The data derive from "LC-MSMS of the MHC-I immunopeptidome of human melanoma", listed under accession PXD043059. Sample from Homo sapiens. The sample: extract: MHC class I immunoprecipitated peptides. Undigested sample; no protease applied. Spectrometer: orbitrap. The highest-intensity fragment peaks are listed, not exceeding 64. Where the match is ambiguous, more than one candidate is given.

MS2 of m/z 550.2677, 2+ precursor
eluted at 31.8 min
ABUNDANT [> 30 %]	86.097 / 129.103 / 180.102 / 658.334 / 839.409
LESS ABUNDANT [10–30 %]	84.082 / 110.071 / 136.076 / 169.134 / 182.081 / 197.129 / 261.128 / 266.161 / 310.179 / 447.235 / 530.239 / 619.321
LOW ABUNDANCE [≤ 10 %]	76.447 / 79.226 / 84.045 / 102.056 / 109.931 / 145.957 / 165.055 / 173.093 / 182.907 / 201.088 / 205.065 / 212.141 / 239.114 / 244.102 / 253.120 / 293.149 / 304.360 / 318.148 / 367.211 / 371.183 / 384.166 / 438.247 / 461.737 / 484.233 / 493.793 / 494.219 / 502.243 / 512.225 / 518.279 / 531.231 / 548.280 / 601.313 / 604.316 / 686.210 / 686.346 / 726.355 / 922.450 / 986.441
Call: LM[+15.9949]GYATHKY [very strong, 99%]
Elemental formula: C50H74N12O14S; Calculated mass: 1098.5168 Da; Error: +3.7 ppm; Bond coverage: 8 of 8; Protein match: Interferon alpha-inducible protein 6 (IFI6, P09912)
Matched peaks: 84.082 K-NH3 immonium; 86.097 L/I immonium; 110.071 H immonium; 136.076 Y immonium; 173.093 int. AT; 182.081 y1; 197.129 b2-CH4SO; 205.065 int. M[+15.9949]G; 239.114 int. TH; 261.128 b2; 266.161 int. HK; 293.149 y2-NH3; 310.179 y2; 318.148 b3; 367.211 int. THK; 438.247 int. ATHK; 447.235 y3; 548.280 y4; 601.313 y5-H2O; 619.321 y5; 726.355 b7-CH4SO; 839.409 y7; 986.441 y8